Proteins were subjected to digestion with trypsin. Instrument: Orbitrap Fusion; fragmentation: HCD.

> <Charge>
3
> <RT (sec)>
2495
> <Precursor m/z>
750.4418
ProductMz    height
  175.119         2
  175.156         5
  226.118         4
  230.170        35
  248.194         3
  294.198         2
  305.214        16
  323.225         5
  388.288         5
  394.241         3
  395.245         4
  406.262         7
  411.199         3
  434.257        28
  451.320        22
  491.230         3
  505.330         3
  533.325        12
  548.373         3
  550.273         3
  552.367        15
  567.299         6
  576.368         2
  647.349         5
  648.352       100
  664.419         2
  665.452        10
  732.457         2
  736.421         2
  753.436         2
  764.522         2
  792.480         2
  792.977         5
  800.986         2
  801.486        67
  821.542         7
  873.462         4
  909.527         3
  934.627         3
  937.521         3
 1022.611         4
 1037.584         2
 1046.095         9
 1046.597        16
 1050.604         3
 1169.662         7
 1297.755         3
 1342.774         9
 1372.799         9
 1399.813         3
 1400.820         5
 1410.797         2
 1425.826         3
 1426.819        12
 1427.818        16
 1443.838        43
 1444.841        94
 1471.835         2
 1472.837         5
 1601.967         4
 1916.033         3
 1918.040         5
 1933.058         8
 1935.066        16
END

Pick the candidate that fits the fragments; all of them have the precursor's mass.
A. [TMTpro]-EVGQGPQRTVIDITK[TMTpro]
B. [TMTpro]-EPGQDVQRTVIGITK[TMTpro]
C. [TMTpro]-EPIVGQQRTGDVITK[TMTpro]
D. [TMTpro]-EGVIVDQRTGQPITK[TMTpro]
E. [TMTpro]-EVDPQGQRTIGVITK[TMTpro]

Best fit: E
The b and y ion matches total 5 for A, 5 for B, 5 for C, 4 for D and 12 for E.

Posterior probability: 99%
Peak identities: 226.118 -> internal-PQ, 305.214 -> whole tag, 406.262 -> a1, 411.199 -> internal-PQGQ, 434.257 -> b1, 451.320 -> y1, 505.330 -> a2, 533.325 -> b2, 552.367 -> y2, 567.299 -> internal-PQGQR, 648.352 -> b3, 665.452 -> y3, 764.522 -> y4, 792.480 -> y12-H2O++, 792.977 -> y12-NH3++, 801.486 -> y12++, 821.542 -> y5, 873.462 -> b5, 934.627 -> y6, 1601.967 -> y12